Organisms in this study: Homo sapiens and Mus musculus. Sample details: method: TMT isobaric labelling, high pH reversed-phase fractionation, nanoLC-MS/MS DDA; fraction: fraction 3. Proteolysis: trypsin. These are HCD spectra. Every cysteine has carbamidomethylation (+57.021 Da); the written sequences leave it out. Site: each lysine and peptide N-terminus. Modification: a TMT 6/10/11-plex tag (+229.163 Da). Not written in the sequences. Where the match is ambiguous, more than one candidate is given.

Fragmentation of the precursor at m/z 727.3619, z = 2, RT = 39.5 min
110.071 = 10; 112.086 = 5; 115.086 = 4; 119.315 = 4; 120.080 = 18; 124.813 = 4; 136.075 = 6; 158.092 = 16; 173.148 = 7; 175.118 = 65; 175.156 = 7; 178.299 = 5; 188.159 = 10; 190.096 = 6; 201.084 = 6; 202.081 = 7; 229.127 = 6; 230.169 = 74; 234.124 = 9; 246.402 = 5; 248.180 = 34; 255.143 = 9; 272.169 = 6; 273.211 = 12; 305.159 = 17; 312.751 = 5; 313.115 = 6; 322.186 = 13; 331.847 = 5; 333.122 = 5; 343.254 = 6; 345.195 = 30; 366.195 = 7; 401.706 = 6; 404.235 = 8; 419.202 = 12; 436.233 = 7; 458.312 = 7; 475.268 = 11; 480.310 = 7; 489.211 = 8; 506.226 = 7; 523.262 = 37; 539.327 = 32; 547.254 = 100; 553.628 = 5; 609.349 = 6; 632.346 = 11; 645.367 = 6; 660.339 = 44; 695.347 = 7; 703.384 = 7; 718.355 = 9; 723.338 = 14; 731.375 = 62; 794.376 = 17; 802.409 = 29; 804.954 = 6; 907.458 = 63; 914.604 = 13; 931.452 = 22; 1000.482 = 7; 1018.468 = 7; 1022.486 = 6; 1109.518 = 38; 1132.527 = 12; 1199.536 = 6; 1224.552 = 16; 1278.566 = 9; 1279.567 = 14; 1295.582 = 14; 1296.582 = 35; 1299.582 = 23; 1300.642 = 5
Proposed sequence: DSDLAAESNFR - confident, 99%
PTMs: only the fixed ones
Formula: C58[13C]4H97N16[15N]O23
Calculated monoisotopic mass: 1452.7048 Da
Precursor error: +3.1 ppm
Order not shown by the fragments: none
Assigned peaks: immonium R-NH3 (112.086); immonium F (120.080); y1-NH3 (158.092); y1 (175.118); SN internal (202.081); intact tag (230.169); y2-NH3 (305.159); y2 (322.186); b1 (345.195); a2 (404.235); y3-NH3 (419.202); y3 (436.233); y4 (523.262); b3 (547.254); a4 (632.346); b4 (660.339); a5 (703.384); parent-H2O^2+ (718.355); y6 (723.338); b5 (731.375); y7 (794.376); b6 (802.409); y8 (907.458); b7 (931.452); b8-H2O (1000.482); y9 (1022.486); y10 (1109.518); b9 (1132.527)